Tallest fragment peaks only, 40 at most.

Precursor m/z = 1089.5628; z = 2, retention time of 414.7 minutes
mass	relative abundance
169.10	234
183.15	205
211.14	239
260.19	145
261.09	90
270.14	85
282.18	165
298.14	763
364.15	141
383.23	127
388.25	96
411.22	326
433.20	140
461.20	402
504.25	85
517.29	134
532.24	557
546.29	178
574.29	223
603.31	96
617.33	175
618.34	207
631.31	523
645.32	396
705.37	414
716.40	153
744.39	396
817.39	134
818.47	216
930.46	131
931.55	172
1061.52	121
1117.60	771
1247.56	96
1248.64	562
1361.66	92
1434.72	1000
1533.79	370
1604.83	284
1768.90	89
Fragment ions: 260.19 is y2 +IK, 388.25 is y3 +Q, 517.29 is y4 +E, 618.34 is y5 +T, 705.37 is y6 +S, 818.47 is y7 +L, 931.55 is y8 +I, 1117.60 is y10 +GE, 1248.64 is y11 +M, 1434.72 is y12 +W, 1533.79 is y13 +V, 1604.83 is y14 +A, 211.14 is b2 +LP, 282.18 is b3 +A, 411.22 is b4 +E, 574.29 is b5 +Y, 645.32 is b6 +A, 744.39 is b7 +V, 930.46 is b8 +W, 1061.52 is b9 +M, 1247.56 is b11 +GE, 183.15 is a2, 383.23 is a4, 546.29 is a5, 617.33 is a6, 716.40 is a7, 169.10 is internal PA, 298.14 is internal PAE, 364.15 is internal AEY, 461.20 is internal PAEY, 532.24 is internal PAEYA, 631.31 is internal PAEYAV
Proposed peptides:
#1 LPAEYAVWMGEILSTEQIK: high
PTMs: none | Molecular formula: C100H156N22O30S | Precursor mass error: +1.5 ppm | Bonds covered: 15 of 18 | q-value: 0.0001 | Source protein: Xaa-Pro dipeptidase (TRIADDRAFT_23568, B3RVN9) | Protein positions: 92-110 | Observed mass: 2177.111 Da | Residues whose order the peaks leave open: L1-P2, G10-E11, I18-K19

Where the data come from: Biological source: Trichoplax sp. H2. Recorded for this sample: material: whole animals. Enzymatic digestion was performed using trypsin. The mass spectrometer used was Q Exactive, with HCD as the fragmentation method.